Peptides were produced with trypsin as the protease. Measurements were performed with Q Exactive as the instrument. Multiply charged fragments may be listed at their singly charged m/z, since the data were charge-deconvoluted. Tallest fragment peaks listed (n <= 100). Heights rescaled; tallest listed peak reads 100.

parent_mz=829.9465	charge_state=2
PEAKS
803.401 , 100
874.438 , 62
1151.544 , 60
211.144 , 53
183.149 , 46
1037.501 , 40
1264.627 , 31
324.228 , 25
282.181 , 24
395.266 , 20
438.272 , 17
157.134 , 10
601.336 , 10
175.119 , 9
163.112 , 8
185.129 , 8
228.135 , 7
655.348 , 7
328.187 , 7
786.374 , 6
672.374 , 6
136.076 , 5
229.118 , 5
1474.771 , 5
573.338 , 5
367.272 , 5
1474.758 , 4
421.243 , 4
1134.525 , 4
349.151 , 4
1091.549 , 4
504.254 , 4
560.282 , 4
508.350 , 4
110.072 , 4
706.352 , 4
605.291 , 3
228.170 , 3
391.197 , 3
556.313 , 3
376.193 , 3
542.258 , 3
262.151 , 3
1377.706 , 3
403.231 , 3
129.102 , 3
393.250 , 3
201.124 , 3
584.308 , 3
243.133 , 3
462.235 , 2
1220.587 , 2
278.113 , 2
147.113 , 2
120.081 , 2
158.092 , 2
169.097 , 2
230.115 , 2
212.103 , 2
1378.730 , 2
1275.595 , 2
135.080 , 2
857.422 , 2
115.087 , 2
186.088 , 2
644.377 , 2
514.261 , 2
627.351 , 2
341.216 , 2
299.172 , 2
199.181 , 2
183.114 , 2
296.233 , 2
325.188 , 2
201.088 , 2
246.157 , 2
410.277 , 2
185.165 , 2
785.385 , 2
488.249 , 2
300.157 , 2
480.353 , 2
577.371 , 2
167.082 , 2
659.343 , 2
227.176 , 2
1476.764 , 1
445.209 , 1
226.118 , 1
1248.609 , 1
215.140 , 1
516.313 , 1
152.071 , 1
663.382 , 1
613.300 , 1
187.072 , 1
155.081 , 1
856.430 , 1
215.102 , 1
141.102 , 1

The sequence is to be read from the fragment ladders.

The uncharged mass of the precursor at m/z 829.9465 (2+) is 1657.878 Da.

In the y series, reading runs from the C-terminus and begins at water plus a proton (19.018):
y1 175.119: +156.101 = R
y2 262.151: +87.032 = S
y3 376.193: +114.042 = N
y4 504.254: +128.061 = Q
y6 706.352: +202.098 = maybe T + T
y7 803.401: +97.049 = P
y8 874.438: +71.037 = A
y9 1037.501: +163.063 = Y
y10 1151.544: +114.043 = N
y11 1264.627: +113.083 = L/I
y12 1377.706: +113.079 = L/I
y13 1474.771: +97.065 = P
Spacing between the final y ion and MH+: 184.11 = a gap (could be A + L/I, in either order)

b ladder as read from the N-terminus, with a proton (1.007) as the base:
b2 185.129: +184.122 = a gap (could be A + L/I, in either order)
b3 282.181: +97.052 = P
b4 395.266: +113.085 = L/I
b5 508.350: +113.084 = L/I

Combined: [184.122 Da]PLLNYAP[202.098 Da]QNSR. These steps give only the mass of each gap. Read L as L or I.

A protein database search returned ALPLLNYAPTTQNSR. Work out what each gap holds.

184.122: AL, 184.121 by calculation
202.098: TT, 202.095 by calculation
Total: 1657.879 Da calculated, 1657.878 Da from the precursor.

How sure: near certain
Interpreted peaks: 136.076 imm(Y); 141.102 internal-AP-CO; 157.134 a2; 158.092 y1-NH3; 169.097 internal-AP; 175.119 y1; 183.149 internal-LP-CO; 185.129 b2; 199.181 internal-LL-CO; 211.144 internal-LP; 212.103 internal-TQ-H2O; 227.176 internal-LL; 228.135 internal-LN; 230.115 internal-TQ; 262.151 y2; 278.113 internal-NY; 282.181 b3; 300.157 internal-PTT; 324.228 internal-LPL; 341.216 internal-LLN; 349.151 internal-NYA; 367.272 a4; 376.193 y3; 391.197 internal-LNY; 395.266 b4; 438.272 internal-PLLN; 462.235 internal-LNYA; 480.353 a5; 504.254 y4; 508.350 b5; 542.258 internal-PTTQN; 601.336 internal-PLLNY; 672.374 internal-PLLNYA; 706.352 y6; 785.385 y7-H2O; 786.374 y7-NH3; 803.401 y7; 856.430 y8-H2O; 874.438 y8; 1037.501 y9; 1134.525 y10-NH3; 1151.544 y10; 1264.627 y11; 1377.706 y12; 1474.771 y13